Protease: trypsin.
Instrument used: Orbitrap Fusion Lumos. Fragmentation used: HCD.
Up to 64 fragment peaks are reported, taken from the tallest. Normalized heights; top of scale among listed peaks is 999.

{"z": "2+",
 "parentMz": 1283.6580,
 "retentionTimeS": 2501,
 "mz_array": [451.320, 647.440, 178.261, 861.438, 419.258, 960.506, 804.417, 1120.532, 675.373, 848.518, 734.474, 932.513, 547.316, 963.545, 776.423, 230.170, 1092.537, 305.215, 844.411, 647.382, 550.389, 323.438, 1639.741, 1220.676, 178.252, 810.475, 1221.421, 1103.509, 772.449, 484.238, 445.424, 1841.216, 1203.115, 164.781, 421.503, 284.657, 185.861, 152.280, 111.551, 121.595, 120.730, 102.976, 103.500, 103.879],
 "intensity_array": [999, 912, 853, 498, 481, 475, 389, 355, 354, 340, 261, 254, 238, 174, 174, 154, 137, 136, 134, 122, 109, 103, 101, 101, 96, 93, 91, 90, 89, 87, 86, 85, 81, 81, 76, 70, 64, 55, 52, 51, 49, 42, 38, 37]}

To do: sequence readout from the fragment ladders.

Precursor m/z 1283.6580 at 2+ works out to 2565.301 Da neutral mass.

The y series goes from the C-terminus, and its starting value is water plus a proton (19.018):
y1 451.320: +432.302 = K(+304.21)
y2 550.389: +99.069 = V
y3 647.440: +97.051 = P
y4 734.474: +87.034 = S
y5 848.518: +114.044 = N
y6 963.545: +115.027 = D
y(n) 1220.676: +257.131 = perhaps A + W, or R + T (order unknown)
Remainder from the last y ion to MH+: 1345.63 = unidentified residues

b ladder (N-terminus first), start = proton (1.007):
b1 419.258: +418.251 = N with the terminal +304.21
b2 547.316: +128.058 = Q
b3 675.373: +128.057 = Q
b4 804.417: +129.044 = E
b5 861.438: +57.021 = G
b6 960.506: +99.068 = V
b7 1120.532: +160.026 = C(+57.02)

Given the precursor mass, the b ion at 1120.532 and the y ion at 1220.676 break bonds that are 226.11 apart: perhaps E + P (order unknown)

From these steps alone: [TMTpro]-NQQEGVC[Carbamidomethyl]<226.11><257.131>DNSPVK[TMTpro].

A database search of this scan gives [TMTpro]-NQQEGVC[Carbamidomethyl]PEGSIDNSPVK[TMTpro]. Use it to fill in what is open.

Gap 226.11 -> PE (226.095)
Gap 257.131 -> GSI (257.138)
The whole peptide comes to 2565.299 Da, against 2565.301 measured.

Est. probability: 99%
Fragment assignments: y1 at 451.320, y3 at 647.440, b5 at 861.438, b1 at 419.258, b6 at 960.506, b4 at 804.417, b7 at 1120.532, b3 at 675.373, y5 at 848.518, y4 at 734.474, a6 at 932.513, b2 at 547.316, y6 at 963.545, a4 at 776.423, a7 at 1092.537, intact tag at 305.215, b5-NH3 at 844.411, a3 at 647.382, y2 at 550.389, y9 at 1220.676, b7-NH3 at 1103.509, PEGSI internal at 484.238